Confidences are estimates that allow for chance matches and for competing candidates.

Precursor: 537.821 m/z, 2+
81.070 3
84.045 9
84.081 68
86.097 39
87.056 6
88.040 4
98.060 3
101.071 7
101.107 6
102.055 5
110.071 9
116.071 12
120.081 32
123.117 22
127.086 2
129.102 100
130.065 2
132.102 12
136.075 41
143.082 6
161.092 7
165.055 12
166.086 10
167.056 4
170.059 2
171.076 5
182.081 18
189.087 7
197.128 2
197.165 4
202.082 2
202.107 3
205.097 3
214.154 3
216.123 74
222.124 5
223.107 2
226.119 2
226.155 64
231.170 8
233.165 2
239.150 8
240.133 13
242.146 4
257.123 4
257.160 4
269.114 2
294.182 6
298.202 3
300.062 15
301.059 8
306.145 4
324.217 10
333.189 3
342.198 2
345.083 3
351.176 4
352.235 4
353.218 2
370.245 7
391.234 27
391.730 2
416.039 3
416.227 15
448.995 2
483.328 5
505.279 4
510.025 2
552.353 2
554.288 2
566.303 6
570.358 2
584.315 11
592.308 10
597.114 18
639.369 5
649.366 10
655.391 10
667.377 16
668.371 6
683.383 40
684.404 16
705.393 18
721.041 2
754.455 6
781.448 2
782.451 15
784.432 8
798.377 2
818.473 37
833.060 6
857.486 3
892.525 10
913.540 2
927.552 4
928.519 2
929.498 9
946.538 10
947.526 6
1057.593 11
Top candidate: KQILSNPKF - 99%
PTMs: none; Calculated monoisotopic mass: 1073.6233 Da; Share of listed intensity explained: 36%; Neutral mass: 1073.627 Da
Peak assignments:
m/z 84.045: imm. Q-NH3
m/z 84.081: imm. K-NH3
m/z 86.097: imm. L/I
m/z 87.056: imm. N
m/z 101.071: imm. Q
m/z 101.107: a1
m/z 120.081: imm. F
m/z 166.086: y1
m/z 233.165: b4-H2O^2+
m/z 239.150: b2-H2O
m/z 240.133: b2-NH3
m/z 257.160: b2
m/z 294.182: y2
m/z 352.235: b3-H2O
m/z 353.218: b3-NH3
m/z 370.245: b3
m/z 391.234: y3
m/z 483.328: b4
m/z 505.279: y4
m/z 552.353: b5-H2O
m/z 570.358: b5
m/z 592.308: y5
m/z 667.377: b6-NH3
m/z 684.404: b6
m/z 705.393: y6
m/z 781.448: b7
m/z 818.473: y7
m/z 892.525: b8-NH3
m/z 928.519: y8-H2O
m/z 929.498: y8-NH3
m/z 946.538: y8

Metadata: The specimen is from Homo sapiens. The peptides under study were measured in the absence of a protease digestion step. Instrument = orbitrap.